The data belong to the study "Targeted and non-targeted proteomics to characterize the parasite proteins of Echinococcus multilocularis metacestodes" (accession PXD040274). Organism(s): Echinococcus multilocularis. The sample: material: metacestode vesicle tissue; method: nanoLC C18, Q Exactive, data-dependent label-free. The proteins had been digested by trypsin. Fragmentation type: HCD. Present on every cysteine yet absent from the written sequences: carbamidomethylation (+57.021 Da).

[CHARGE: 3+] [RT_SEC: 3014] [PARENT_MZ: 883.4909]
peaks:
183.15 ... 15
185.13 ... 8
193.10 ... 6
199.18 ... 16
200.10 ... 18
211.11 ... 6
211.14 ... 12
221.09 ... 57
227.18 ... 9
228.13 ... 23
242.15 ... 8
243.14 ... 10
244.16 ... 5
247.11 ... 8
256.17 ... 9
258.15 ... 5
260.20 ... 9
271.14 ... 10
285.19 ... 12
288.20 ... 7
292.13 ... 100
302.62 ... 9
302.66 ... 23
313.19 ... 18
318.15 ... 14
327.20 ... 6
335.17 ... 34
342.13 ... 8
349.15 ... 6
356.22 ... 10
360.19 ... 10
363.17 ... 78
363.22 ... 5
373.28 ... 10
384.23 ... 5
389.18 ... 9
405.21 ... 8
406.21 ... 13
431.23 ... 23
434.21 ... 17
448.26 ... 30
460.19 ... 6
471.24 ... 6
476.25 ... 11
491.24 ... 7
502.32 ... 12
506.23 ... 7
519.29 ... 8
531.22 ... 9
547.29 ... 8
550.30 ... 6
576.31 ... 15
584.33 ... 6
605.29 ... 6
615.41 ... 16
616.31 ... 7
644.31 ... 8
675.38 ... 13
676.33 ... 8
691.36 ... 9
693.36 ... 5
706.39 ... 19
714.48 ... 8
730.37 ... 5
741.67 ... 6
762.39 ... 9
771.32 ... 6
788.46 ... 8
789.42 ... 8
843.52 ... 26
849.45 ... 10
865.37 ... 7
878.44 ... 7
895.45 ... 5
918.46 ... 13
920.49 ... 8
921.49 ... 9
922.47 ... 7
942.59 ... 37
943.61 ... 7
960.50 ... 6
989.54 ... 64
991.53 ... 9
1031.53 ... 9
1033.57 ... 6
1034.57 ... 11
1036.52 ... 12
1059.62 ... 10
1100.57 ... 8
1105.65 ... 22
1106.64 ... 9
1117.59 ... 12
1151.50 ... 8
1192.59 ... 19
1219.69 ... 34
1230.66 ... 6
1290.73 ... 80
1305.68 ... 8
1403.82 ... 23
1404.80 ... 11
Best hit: LPLAEPWDNVGLLIQPSVPTFVSR 0.90
Modifications: none
Formula: C124H194N30O34
Error: +5.1 ppm
Intensity explained: 14%
Bond coverage: 9 of 23
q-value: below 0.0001
Protein: NIF3-like protein 1 (EmuJ_001028000, A0A068YJW5)
Protein's organism: Echinococcus multilocularis
Measured neutral mass: 2647.451 Da
Marked peaks: 183.15 [a2]; 211.14 [b2]; 550.30 [y10-18^2]; 706.39 [y6]; 789.42 [b7-18]; 922.47 [b8]; 989.54 [y9]; 1036.52 [b9]; 1100.57 [y10-17]; 1117.59 [y10]; 1192.59 [b11]; 1230.66 [y11]; 1305.68 [b12]